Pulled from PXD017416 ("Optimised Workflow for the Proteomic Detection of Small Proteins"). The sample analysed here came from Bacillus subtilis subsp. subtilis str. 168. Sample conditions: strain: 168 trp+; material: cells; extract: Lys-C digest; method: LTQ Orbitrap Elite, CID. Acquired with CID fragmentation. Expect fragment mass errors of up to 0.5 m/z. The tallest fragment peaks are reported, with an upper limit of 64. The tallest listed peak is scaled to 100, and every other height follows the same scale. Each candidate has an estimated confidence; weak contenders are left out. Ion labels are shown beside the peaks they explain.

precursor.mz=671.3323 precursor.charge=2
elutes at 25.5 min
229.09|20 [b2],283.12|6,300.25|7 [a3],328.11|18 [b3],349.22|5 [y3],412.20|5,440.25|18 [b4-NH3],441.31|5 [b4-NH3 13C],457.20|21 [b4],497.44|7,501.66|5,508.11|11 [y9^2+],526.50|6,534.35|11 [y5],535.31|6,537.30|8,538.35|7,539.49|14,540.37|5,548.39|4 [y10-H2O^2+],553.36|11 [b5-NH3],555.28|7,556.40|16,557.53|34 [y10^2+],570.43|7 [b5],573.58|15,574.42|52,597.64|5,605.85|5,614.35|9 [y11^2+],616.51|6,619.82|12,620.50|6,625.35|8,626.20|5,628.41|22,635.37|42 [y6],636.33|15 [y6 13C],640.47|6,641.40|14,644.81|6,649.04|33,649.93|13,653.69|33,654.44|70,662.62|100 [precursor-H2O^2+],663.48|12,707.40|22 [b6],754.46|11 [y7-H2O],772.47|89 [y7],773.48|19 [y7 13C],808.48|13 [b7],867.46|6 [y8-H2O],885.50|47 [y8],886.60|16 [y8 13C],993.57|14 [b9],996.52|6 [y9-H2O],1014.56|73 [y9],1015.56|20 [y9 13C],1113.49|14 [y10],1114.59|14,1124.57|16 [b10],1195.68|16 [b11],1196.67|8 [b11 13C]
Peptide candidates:
1. [Carbamidomethyl]-GNVEIHTNAMAK 85%
2. something else 15%
Modified residues: carbamidomethylation on the N-terminus | Molecular formula: C55H92N18O19S | Mass error: -0.5 ppm | Bonds covered: 10 of 11 | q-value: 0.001 | Taxon: Bacillus subtilis | Measured neutral mass: 1340.650 Da